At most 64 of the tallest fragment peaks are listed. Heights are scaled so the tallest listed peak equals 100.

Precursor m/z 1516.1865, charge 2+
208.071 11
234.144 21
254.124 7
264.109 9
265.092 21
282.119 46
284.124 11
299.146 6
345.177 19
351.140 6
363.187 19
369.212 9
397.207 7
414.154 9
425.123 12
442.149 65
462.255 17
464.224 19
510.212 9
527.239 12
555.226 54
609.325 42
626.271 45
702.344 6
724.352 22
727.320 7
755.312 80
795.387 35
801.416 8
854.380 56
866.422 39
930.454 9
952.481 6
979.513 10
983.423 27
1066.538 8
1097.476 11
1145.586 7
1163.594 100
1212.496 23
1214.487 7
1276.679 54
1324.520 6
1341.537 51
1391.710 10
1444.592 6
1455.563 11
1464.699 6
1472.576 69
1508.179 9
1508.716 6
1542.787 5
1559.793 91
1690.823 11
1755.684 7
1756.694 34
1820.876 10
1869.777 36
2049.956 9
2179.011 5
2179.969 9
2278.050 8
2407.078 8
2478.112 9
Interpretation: [+57.0215]-SHC[+57.0215]IAEVENDEMPADLPSLAADFVESK - fair; or SH[+57.0215]C[+57.0215]IAEVENDEMPADLPSLAADFVESK - speculative
Precursor neutral mass: 3030.358 Da
Assignments (first sequence):
* 1163.594 = y_11+
* 1559.793 = y_15+
* 755.312 = b_6+
* 1472.576 = b_12+
* 442.149 = b_3+
* 854.380 = b_7+
* 555.226 = b_4+
* 1276.679 = y_12+
* 1341.537 = b_11+
* 282.119 = b_2+
* 626.271 = b_5+
* 609.325 = y_5+
* 866.422 = y_8+
* 795.387 = y_7+
* 983.423 = b_8+
* 1212.496 = b_10+
* 724.352 = y_6+
* 234.144 = y_2+
* 345.177 = y_3-H2O+
* 363.187 = y_3+
* 462.255 = y_4+
* 527.239 = a_4+
* 284.124 = PAD internal
* 1455.563 = b_12-NH3+
* 1097.476 = b_9+
* 1690.823 = y_16+
* 979.513 = y_9+
* 1391.710 = y_13+
* 369.212 = PSLA internal
* 414.154 = a_3+
* 264.109 = b_2-H2O+
* 1066.538 = y_10+
* 254.124 = a_2+
* 1145.586 = y_11-H2O+
* 397.207 = PADL internal
* 727.320 = a_6+
* 1755.684 = b_15+
* 1324.520 = b_11-NH3+

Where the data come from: The specimen is from Homo sapiens. Conditions of this sample: material: cerebrospinal fluid. The peptides result from digestion with trypsin. Measurements were performed with Q Exactive as the instrument. Fragment m/z values are singly charged equivalents where a charge could be assigned, and as recorded otherwise.